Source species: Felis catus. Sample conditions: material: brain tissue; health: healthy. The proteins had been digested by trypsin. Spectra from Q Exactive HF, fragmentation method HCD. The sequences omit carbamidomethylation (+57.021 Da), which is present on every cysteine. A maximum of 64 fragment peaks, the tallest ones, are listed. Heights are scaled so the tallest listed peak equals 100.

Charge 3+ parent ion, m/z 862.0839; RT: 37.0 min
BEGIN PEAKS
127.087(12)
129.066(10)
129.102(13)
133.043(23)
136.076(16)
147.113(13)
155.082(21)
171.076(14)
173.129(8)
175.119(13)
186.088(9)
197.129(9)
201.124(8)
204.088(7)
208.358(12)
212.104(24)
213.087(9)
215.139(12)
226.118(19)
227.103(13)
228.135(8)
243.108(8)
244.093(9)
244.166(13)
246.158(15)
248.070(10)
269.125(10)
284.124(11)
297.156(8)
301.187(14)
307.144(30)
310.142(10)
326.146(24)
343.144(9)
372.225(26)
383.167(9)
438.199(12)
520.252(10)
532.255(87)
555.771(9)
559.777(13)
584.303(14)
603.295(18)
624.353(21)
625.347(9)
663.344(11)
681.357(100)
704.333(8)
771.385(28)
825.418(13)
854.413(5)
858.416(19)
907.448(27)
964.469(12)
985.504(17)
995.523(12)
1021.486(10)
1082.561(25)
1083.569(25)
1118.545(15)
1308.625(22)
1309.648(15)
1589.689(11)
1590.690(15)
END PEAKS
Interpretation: GLGAGGAGGGAGAAGGAGGAGGGPGGPEPPDAGPK
Probability: 0.90
Modified residues: none; Monoisotopic mass: 2583.2062 Da; Share of listed intensity explained: 38%; From protein: G-protein coupled receptors family 3 profile domain-containing protein (GRM5, A0ABI7Y4T5); Location: 960-994; Precursor neutral mass: 2583.230 Da
Peak annotations:
- y1-H2O+, 129.10
- y1+, 147.11
- int(GAG), 186.09
- int(GGP), 212.10
- int(AGP), 226.12
- b3+, 228.14
- int(GAGG), 243.11
- int(DAG), 244.09
- y2+, 244.17
- int(GGGP), 269.13
- int(GPE), 284.12
- y3+, 301.19
- int(PPD), 310.14
- y4+, 372.23
- int(PGGPE), 438.20
- y12++, 559.78
- y6+, 584.30
- y7-H2O+, 663.34
- y7+, 681.36
- b13+, 854.41
- y9+, 907.45
- y10+, 964.47
- y11+, 1021.49
- y12+, 1118.55